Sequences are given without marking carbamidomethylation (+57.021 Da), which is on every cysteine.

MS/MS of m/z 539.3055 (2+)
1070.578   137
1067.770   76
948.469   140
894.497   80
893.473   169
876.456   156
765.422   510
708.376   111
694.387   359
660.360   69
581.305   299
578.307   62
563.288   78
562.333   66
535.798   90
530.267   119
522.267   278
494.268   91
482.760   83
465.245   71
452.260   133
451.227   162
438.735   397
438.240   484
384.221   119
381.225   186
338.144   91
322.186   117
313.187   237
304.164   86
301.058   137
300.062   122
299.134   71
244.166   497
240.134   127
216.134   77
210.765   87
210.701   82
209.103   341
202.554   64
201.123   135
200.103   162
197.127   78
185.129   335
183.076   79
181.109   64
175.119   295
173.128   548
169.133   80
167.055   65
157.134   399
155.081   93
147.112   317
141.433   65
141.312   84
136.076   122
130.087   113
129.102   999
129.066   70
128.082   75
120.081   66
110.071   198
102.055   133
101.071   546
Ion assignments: 101.071 immonium Q, 102.055 immonium E, 110.071 immonium H, 129.102 y1-H2O, 130.087 y1-NH3, 147.112 y1, 157.134 a2, 181.109 AH-CO internal, 185.129 b2, 200.103 AQ internal, 209.103 AH internal, 244.166 y2, 313.187 b3, 338.144 EAH internal, 381.225 y3, 384.221 b4, 438.240 y8-H2O++, 438.735 y8-NH3++, 451.227 LEAH internal, 452.260 y4, 482.760 y9++, 563.288 y5-H2O, 581.305 y5, 694.387 y6, 765.422 y7, 876.456 y8-NH3, 893.473 y8
Assignment: LAQALEAHPK
Confidence: very strong
Modifications: none
Formula: C48H80N14O14
Precursor error: -1.3 ppm
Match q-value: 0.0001
Observed mass: 1076.596 Da

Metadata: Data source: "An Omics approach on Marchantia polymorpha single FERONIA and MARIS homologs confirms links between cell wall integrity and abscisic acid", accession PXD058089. Organism: Marchantia polymorpha. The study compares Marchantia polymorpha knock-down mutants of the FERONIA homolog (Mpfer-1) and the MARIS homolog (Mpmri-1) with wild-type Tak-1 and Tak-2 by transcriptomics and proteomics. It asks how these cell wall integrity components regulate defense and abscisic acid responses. The sample: run type: fraction series; material: thallus with rhizoids; pooled conditions: Tak-1, Tak-2, Mpfer-1, Mpmri-1; extract: strong cation exchange fractionation; fraction: SCX fraction 7. Proteins were proteolysed with trypsin. Setup: Q Exactive Plus, HCD.